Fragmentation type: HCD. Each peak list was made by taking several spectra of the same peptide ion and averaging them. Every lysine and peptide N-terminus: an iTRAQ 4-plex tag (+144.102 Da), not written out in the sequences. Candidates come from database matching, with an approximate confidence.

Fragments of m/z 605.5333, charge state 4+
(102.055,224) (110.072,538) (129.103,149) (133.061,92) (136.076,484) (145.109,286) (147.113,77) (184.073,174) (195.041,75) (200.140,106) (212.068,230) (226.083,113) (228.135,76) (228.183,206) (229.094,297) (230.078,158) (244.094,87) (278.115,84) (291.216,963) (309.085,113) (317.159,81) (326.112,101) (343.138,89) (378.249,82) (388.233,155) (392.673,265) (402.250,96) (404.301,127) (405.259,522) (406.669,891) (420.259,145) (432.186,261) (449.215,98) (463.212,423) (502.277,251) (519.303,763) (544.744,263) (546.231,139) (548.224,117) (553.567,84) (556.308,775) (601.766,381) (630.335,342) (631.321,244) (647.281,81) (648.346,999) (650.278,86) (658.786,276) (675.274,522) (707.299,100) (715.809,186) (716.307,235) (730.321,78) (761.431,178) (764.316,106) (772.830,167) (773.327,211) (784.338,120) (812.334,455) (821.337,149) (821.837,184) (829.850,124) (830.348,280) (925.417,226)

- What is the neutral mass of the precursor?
  In daltons, 2418.104, from (m/z − 1.00728) × 4.

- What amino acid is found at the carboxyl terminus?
  K = lysine.

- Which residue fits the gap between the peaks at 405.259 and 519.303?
  Gap: 114.044 | Match: asparagine (N) | Residue mass: 114.043

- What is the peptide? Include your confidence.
  * GDDNEHIYNNNNNIENNK, probability 99%

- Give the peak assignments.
  102.055: immonium E
110.072: immonium H
136.076: immonium Y
145.109: tag ion
200.140: int NI-CO
226.083: int NE-H2O
228.135: int NI
229.094: int NN
230.078: int DN
244.094: int NE
278.115: int YN
291.216: y1
317.159: b2
343.138: int NNN
388.233: y2-NH3
405.259: y2
406.669: b6^2+
432.186: b3
463.212: b7^2+
502.277: y3-NH3
519.303: y3
544.744: b8^2+
546.231: b4
601.766: b9^2+
630.335: y4-H2O
631.321: y4-NH3
647.281: a5
648.346: y4
650.278: b10-NH3^2+
658.786: b10^2+
675.274: b5
707.299: b11-NH3^2+
715.809: b11^2+
716.307: b11^2+ isotope
761.431: y5
764.316: b12-NH3^2+
772.830: b12^2+
773.327: b12^2+ isotope
784.338: a6
812.334: b6
821.337: b13-NH3^2+
821.837: b13-NH3^2+ isotope
829.850: b13^2+
925.417: b7

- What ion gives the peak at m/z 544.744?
  m/z 544.744 corresponds to b8^2+, i.e. the first 8 residues (GDDNEHIY), charge 2+.

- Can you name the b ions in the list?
  b2, b3, b4, b5, b6, b7, b8, b9, b10, b11, b12 and b13.

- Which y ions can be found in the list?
  y1, y2, y3, y4 and y5.